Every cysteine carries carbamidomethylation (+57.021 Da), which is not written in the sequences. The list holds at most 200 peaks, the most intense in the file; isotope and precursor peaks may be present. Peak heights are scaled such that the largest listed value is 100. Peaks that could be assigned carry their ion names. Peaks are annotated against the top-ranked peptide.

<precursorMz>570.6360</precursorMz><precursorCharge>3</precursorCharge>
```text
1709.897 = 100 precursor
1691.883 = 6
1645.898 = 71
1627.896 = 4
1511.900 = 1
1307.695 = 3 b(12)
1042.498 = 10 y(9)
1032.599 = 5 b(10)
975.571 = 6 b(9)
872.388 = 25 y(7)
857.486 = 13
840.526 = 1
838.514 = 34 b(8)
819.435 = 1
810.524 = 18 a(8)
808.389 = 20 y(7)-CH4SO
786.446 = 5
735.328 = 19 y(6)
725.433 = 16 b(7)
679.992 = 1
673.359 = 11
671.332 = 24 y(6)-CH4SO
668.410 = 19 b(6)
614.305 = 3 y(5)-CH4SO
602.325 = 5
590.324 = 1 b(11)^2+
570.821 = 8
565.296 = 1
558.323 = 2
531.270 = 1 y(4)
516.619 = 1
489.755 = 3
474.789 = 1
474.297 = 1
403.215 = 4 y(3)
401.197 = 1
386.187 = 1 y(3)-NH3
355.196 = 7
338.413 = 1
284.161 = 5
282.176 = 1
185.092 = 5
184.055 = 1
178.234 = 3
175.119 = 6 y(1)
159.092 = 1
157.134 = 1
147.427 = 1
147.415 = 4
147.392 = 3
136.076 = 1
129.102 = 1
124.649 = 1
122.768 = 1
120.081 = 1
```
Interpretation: RLAIVDGLHGM[+15.9949]QPMR (prob. 99%)
Molecular formula: C72H124N24O20S2; Calculated mass: 1708.8865 Da; Backbone bonds with an ion: 8 of 14; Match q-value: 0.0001; Observed mass: 1708.886 Da; Order not shown by the fragments: R1-D6, P13-M14

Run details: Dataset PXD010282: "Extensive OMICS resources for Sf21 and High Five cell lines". The study covers Spodoptera frugiperda and Trichoplusia ni. Digestion: trypsin. Peaks come from MaxQuant's processed lists, in which most multiply charged fragments are given as 1+.